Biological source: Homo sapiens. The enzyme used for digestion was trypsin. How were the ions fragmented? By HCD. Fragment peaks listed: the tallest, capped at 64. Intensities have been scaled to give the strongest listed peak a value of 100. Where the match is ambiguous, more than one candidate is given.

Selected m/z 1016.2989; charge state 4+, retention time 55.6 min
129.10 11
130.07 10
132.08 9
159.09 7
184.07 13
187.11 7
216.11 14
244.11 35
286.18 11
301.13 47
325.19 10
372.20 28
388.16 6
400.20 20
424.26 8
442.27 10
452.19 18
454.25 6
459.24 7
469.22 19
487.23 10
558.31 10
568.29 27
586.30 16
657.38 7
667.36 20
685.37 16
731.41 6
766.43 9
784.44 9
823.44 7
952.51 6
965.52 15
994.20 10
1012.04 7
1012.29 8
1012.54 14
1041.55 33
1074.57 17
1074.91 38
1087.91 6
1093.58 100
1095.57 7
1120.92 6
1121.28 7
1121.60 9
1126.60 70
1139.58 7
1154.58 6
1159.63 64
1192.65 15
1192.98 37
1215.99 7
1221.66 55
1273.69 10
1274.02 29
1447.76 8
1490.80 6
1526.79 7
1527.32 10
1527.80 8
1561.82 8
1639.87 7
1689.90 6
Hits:
  GWGVSVVVGVAASGEEIATRPFQLVTGRTWKGTAFGGWK (strong)
Mass error: +9.6 ppm | Bond coverage: 11 of 38 | Source protein: Alcohol dehydrogenase class-3 (ADH5, P11766) | Location: 285-323 | Neutral mass: 4061.166 Da
Fragment annotation:
y1-18	129.10
imm(W)	159.09
int. VS	187.11
a2	216.11
b2	244.11
int. VSV	286.18
b3	301.13
y3-18	372.20
b4	400.20
int. QLVT	442.27
a5	459.24
b5-18	469.22
b5	487.23
a6	558.31
b6-18	568.29
b6	586.30
a7	657.38
b7-18	667.36
b7	685.37
b8-18	766.43
b8	784.44
y27^3	994.20
b21^2	1012.04
b21^2 M+1	1012.54
y29^3	1041.55
y30^3	1074.57
y30^3 M+1	1074.91
y31^3	1093.58
y32^3	1126.60
y33^3	1159.63
y34^3	1192.65
y34^3 M+1	1192.98
y35^3	1221.66
y37^3	1273.69
y37^3 M+1	1274.02
y27^2	1490.80
y29^2	1561.82
y31^2	1639.87